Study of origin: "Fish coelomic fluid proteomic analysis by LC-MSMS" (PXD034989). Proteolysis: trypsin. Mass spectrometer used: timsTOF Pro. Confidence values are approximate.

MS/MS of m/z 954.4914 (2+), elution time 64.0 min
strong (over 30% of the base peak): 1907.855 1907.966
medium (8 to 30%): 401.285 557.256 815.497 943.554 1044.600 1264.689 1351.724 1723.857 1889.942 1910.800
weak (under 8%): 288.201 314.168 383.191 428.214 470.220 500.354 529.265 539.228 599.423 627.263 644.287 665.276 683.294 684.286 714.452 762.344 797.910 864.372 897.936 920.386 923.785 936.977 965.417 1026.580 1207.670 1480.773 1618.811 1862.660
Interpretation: ALENESGYTQTDVVLLR (prob. 99%)
Elemental formula: C82H134N22O30
Precursor mass error: +2.4 ppm
Bond coverage: 14 of 16
Measured neutral mass: 1906.968 Da
Residues the ladder does not order: A1-L2, L16-R17
Matched peaks:
m/z 288.201: y2 +LR
m/z 401.285: y3 +L
m/z 500.354: y4 +V
m/z 599.423: y5 +V
m/z 714.452: y6 +D
m/z 815.497: y7 +T
m/z 943.554: y8 +Q
m/z 1044.600: y9 +T
m/z 1207.670: y10 +Y
m/z 1264.689: y11 +G
m/z 1351.724: y12 +S
m/z 1480.773: y13 +E
m/z 797.910: y14(2+) +N
m/z 1723.857: y15 +E
m/z 314.168: b3 +ALE
m/z 428.214: b4 +N
m/z 557.256: b5 +E
m/z 644.287: b6 +S
m/z 864.372: b8 +GY
m/z 965.417: b9 +T
m/z 1026.580: y9-H2O
m/z 627.263: b6-NH3
m/z 683.294: b7-H2O
m/z 684.286: b7-NH3
m/z 1907.966: precursor